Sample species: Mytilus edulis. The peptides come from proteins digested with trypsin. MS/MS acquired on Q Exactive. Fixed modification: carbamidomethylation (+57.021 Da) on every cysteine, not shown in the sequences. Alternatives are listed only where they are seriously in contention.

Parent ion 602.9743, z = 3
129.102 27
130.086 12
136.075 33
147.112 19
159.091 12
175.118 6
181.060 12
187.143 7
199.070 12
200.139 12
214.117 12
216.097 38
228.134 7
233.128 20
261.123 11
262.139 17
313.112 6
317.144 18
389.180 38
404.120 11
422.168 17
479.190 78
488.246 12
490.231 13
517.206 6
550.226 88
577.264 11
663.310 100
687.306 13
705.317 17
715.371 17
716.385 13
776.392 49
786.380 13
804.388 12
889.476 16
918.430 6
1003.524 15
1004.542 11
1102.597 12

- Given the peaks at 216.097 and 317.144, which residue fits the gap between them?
  The gap comes to 101.047. The residue that fits is threonine (T), residue mass 101.048.

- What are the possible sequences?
  1. SQTPYQVNLLLAGCDK - 0.99

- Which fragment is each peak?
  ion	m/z
y1	147.112
y2	262.139
y3	422.168
y4	479.190
y5	550.226
y6	663.310
y7	776.392
y8	889.476
y9	1003.524
y10	1102.597
b2	216.097
b3	317.144
b5	577.264
b6	705.317
b7	804.388
b8	918.430
y1-H2O	129.102
y1-NH3	130.086
b2-NH3	199.070
b6-H2O	687.306
b7-H2O	786.380
int QV-CO	200.139
int VN	214.117
int QV	228.134
int PY-CO	233.128
int PY	261.123
int PYQ	389.180
int AGCD	404.120
int PYQV	488.246
int QTPY	490.231
int PYQVNL	715.371
immonium Y	136.075

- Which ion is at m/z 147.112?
  m/z 147.112, ion y1, the last residue (K), charge 1+.